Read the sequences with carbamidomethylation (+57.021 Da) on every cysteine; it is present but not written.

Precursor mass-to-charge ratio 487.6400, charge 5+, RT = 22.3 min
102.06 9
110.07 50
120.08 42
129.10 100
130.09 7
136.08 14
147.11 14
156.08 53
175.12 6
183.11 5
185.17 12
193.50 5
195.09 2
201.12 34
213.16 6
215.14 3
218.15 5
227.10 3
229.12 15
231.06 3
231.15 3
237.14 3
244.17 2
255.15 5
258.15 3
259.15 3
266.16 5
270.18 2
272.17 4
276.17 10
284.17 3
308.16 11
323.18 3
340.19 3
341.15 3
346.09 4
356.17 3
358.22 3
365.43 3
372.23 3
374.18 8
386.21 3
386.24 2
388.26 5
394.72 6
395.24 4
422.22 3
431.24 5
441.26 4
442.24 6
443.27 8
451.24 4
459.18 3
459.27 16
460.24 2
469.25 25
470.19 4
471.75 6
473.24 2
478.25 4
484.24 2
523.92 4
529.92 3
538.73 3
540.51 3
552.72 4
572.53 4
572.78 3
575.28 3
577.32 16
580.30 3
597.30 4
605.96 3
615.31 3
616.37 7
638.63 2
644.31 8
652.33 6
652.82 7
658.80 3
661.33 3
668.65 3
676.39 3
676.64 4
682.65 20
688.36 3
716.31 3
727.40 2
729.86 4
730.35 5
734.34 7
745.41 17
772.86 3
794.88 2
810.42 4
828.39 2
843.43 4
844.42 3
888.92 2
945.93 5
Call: FKLDDDLEHQGGHVLDHGHKH - 99%
Theoretical neutral mass: 2433.1574 Da
Mass error: +2.5 ppm
Share of listed intensity explained: 37%
Taxon: Homo sapiens
Order taken from the database: F1-K2, G11-H13, L15-D16, G18-H19
Fragment annotation: 102.06 (immonium E) | 110.07 (immonium H) | 120.08 (immonium F) | 156.08 (y1) | 259.15 (b2-NH3) | 266.16 (y2-H2O) | 276.17 (b2) | 284.17 (y2) | 308.16 (y5++) | 323.18 (internal GHK) | 346.09 (internal DDD) | 372.23 (b3-NH3) | 422.22 (y7++) | 459.18 (internal LDDD) | 460.24 (y4-H2O) | 471.75 (y8++) | 478.25 (y4) | 484.24 (precursor-NH3^5) | 529.92 (y14+++) | 597.30 (y11++) | 605.96 (y16+++) | 615.31 (y5) | 644.31 (y17+++) | 652.33 (y12-H2O++) | 652.82 (y12-NH3++) | 661.33 (y12++) | 682.65 (y18+++) | 729.86 (y13++) | 734.34 (b6) | 843.43 (y7)

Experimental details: Sample: Homo sapiens. Sample details: material: blood plasma; clinical group: obesity; extract: undepleted plasma digest. Spectra were acquired by HCD fragmentation.